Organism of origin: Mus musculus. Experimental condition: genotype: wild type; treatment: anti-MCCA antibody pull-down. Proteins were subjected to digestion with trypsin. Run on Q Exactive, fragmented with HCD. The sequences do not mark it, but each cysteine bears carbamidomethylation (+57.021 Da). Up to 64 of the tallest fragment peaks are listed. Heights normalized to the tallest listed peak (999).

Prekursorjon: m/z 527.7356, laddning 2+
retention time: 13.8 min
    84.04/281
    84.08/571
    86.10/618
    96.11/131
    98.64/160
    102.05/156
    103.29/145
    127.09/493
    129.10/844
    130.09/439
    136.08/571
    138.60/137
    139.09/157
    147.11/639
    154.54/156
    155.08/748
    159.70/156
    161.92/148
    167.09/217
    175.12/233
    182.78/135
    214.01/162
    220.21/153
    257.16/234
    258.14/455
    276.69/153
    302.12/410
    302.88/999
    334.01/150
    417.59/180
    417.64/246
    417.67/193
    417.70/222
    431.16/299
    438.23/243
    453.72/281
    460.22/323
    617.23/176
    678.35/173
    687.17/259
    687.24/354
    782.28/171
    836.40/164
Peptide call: (+26.02)-AGM(+15.99)EWYQK - 90%
PTMs: an acetaldehyde adduct on the N-terminus and oxidation on M3
Calculated mass: 1053.4590 Da
Precursor error: -2.2 ppm
Share of listed intensity explained: 51%
Bond coverage: 5 of 7
Source protein: Dermatopontin (Dpt, Q9QZZ6)
Protein's organism: Mus musculus
Assignments:
    84.04/281 E-H2O immonium
    84.08/571 K-NH3 immonium
    86.10/618 ?
    96.11/131 ?
    98.64/160 ?
    102.05/156 E immonium
    103.29/145 ?
    127.09/493 a2
    129.10/844 y1-H2O
    130.09/439 y1-NH3
    136.08/571 Y immonium
    138.60/137 ?
    139.09/157 ?
    147.11/639 y1
    154.54/156 ?
    155.08/748 b2
    159.70/156 ?
    161.92/148 ?
    167.09/217 ?
    175.12/233 ?
    182.78/135 ?
    214.01/162 ?
    220.21/153 ?
    257.16/234 y2-H2O
    258.14/455 y2-NH3
    276.69/153 ?
    302.12/410 b3
    302.88/999 ?
    334.01/150 ?
    417.59/180 ?
    417.64/246 ?
    417.67/193 ?
    417.70/222 ?
    431.16/299 b4
    438.23/243 y3
    453.72/281 ?
    460.22/323 ?
    617.23/176 b5
    678.35/173 ?
    687.17/259 ?
    687.24/354 ?
    782.28/171 ?
    836.40/164 y6-CH4SO